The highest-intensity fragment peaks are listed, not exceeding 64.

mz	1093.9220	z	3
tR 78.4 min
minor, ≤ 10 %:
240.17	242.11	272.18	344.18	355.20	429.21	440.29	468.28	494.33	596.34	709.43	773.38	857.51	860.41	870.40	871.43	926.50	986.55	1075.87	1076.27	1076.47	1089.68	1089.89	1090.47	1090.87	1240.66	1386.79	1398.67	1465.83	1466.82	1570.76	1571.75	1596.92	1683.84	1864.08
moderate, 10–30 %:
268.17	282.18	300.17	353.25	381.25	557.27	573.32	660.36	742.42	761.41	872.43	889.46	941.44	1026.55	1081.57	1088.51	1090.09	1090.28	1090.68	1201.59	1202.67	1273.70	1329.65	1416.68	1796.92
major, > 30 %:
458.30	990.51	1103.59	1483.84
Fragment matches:
  242.11 SPG internal
  268.17 PGL internal
  272.18 a2
  282.18 PLA internal
  300.17 b2
  355.20 SPGL internal
  381.25 PGLL internal
  429.21 b3
  440.29 y4-H2O
  458.30 y4
  494.33 PLAVL internal
  557.27 b4
  573.32 y5
  660.36 y6
  742.42 y14 2+
  761.41 y7
  870.40 b7
  872.43 y8-NH3
  889.46 y8
  941.44 b8
  990.51 y9
  1088.51 b9
  1103.59 y10
  1201.59 b10
  1202.67 y11
  1273.70 y12
  1329.65 b11
  1386.79 y13
  1398.67 b12-H2O
  1416.68 b12
  1465.83 y14-H2O
  1466.82 y14-H2O iso1
  1483.84 y14
  1570.76 b14
  1571.75 b14 iso1
  1596.92 y15
  1683.84 b15
  1796.92 b16
  1864.08 y18
Peptide call: LWEQPSEAFLQSPGLLPLAVLTQTSDPTLK
Confidence: high, 99%
Modified residues: none
Precursor mass error: +0.1 ppm
Matched intensity: 75%
Backbone bonds with an ion: 22 of 29
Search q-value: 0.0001
Order not fixed by the main ion series: L1-W2, P5-E7, P13-G14, P27-K30

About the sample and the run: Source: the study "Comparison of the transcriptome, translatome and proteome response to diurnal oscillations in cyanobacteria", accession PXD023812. This one is from Synechocystis sp. PCC 6803 substr. GT-I. The sample: strain: PCC 6803 substrain GT-I; material: cells; medium: BG-11; setting: turbidostat photobioreactor, artificial day-night light regime, 7% CO2. The protease here was trypsin. MS/MS on Q Exactive HF, fragmentation by HCD.